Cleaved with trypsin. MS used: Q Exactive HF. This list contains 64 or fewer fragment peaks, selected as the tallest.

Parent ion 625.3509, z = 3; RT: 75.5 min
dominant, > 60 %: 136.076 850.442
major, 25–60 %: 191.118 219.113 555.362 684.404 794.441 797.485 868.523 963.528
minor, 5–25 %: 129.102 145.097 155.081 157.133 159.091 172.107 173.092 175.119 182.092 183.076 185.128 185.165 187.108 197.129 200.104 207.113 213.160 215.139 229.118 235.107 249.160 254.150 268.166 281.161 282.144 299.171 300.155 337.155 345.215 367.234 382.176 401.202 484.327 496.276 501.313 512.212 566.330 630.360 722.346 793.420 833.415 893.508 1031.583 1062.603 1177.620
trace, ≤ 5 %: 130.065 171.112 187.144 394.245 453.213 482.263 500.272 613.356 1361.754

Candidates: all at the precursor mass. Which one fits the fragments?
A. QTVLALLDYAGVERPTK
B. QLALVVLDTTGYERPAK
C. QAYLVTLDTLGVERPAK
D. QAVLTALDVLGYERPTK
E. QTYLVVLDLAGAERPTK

Option: D; peptide: QAVLTALDVLGYERPTK. b and y ion matches: 4 for A, 0 for B, 1 for C, 12 for D and 3 for E.

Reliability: high
Identified fragments: 850.442: y7 | 136.076: imm(Y) | 963.528: y8 | 794.441: b8-H2O | 1177.620: y10 | 155.081: internal TA-H2O | 300.155: internal ALD | 172.107: a2 | 793.420: y6 | 182.092: b2-H2O | 566.330: b6-H2O | 1062.603: y9 | 630.360: y5 | 157.133: internal AL-CO | 893.508: b9-H2O | 299.171: b3 | 282.144: b3-NH3 | 401.202: internal TALD | 185.165: internal VL-CO | 200.104: b2 | 197.129: internal LT-H2O | 185.128: internal AL | 215.139: internal LT | 173.092: internal TA | 229.118: internal LD | 281.161: b3-H2O | 145.097: internal TA-CO | 183.076: b2-NH3 | 496.276: b5-NH3 | 213.160: internal VL | 129.102: y1-H2O | 345.215: y3 | 833.415: y7-NH3 | 501.313: y4 | 482.263: y8++ | 394.245: b4-H2O | 1361.754: y12 | 171.112: internal AV | 187.144: internal LT-CO
Likely also present: AFYALEAPVLR, 2+, precursor 625.35. Ions: 175.119: y1 | 219.113: b2 | 382.176: b3 | 453.213: b4 | 484.327: y4 | 555.362: y5 | 684.404: y6 | 797.485: y7 | 868.523: y8 | 1031.583: y9